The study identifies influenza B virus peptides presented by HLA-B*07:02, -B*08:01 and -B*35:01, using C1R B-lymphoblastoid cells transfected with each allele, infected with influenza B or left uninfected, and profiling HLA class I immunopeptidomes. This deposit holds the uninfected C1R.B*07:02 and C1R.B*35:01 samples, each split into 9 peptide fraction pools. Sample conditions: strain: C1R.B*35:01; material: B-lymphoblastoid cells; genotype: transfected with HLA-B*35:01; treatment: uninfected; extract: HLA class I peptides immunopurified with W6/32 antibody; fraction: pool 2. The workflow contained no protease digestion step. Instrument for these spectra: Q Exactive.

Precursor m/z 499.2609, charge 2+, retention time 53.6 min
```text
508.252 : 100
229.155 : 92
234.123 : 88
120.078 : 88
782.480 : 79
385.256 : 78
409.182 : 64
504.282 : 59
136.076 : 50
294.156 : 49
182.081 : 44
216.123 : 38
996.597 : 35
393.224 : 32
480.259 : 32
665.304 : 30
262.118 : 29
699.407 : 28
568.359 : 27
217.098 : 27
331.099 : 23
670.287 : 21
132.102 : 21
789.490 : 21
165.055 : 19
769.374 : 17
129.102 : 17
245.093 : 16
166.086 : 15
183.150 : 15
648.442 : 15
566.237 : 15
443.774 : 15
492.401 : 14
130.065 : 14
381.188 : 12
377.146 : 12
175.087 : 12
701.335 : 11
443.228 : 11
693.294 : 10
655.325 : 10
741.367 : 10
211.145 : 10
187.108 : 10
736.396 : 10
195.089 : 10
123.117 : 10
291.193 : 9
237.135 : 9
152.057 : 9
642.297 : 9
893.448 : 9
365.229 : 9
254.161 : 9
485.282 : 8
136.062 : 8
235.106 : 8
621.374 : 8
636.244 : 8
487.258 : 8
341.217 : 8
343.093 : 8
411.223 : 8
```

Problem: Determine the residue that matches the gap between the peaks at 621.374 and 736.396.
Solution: The distance between the peaks is 115.022, which fits the residue mass of aspartate (D), 115.027.

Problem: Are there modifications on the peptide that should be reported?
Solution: None to report.

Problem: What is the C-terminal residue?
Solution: L/I = leucine or isoleucine.

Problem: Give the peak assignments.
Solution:
ion	m/z
Imm-F	120.078
y1	132.102
y2-H2O	211.145
y2	229.155
a2	234.123
b2-NH3	245.093
b2	262.118
int VGH	294.156
b3	377.146
int VGHV	393.224
int DVGH	409.182
y6	621.374
a6	642.297
b6	670.287
y7	736.396
a7	741.367
b7	769.374

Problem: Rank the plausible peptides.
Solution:
1. NFDVGHVPI	very strong, 98%

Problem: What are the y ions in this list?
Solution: y1, y2, y6 and y7.